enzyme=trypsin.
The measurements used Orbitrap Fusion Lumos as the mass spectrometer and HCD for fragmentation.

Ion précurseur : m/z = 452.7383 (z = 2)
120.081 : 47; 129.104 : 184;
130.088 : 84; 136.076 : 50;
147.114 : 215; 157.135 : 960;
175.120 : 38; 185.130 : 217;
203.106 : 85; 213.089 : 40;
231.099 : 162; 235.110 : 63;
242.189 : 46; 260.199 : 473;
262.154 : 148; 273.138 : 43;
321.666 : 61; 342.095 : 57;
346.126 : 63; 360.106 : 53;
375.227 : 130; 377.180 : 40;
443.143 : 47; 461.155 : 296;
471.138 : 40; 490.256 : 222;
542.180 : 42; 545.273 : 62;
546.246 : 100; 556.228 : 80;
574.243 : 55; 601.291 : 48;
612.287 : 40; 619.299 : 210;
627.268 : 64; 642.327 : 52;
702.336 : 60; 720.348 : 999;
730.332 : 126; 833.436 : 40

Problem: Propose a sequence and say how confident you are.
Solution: ALTEDDLK, probability 99%

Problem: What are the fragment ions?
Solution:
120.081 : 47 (unassigned); 129.104 : 184 (y1-H2O);
130.088 : 84 (y1-NH3); 136.076 : 50 (unassigned);
147.114 : 215 (y1); 157.135 : 960 (a2);
175.120 : 38 (unassigned); 185.130 : 217 (b2);
203.106 : 85 (int(TE-CO)); 213.089 : 40 (int(TE-H2O));
231.099 : 162 (int(TE)); 235.110 : 63 (unassigned);
242.189 : 46 (y2-H2O); 260.199 : 473 (y2);
262.154 : 148 (unassigned); 273.138 : 43 (unassigned);
321.666 : 61 (unassigned); 342.095 : 57 (int(EDD-H2O));
346.126 : 63 (int(TED)); 360.106 : 53 (int(EDD));
375.227 : 130 (y3); 377.180 : 40 (unassigned);
443.143 : 47 (unassigned); 461.155 : 296 (int(TEDD));
471.138 : 40 (unassigned); 490.256 : 222 (y4);
542.180 : 42 (unassigned); 545.273 : 62 (unassigned);
546.246 : 100 (unassigned); 556.228 : 80 (unassigned);
574.243 : 55 (unassigned); 601.291 : 48 (y5-H2O);
612.287 : 40 (unassigned); 619.299 : 210 (y5);
627.268 : 64 (b6-H2O); 642.327 : 52 (unassigned);
702.336 : 60 (y6-H2O); 720.348 : 999 (y6);
730.332 : 126 (unassigned); 833.436 : 40 (y7)

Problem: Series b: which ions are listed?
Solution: b2.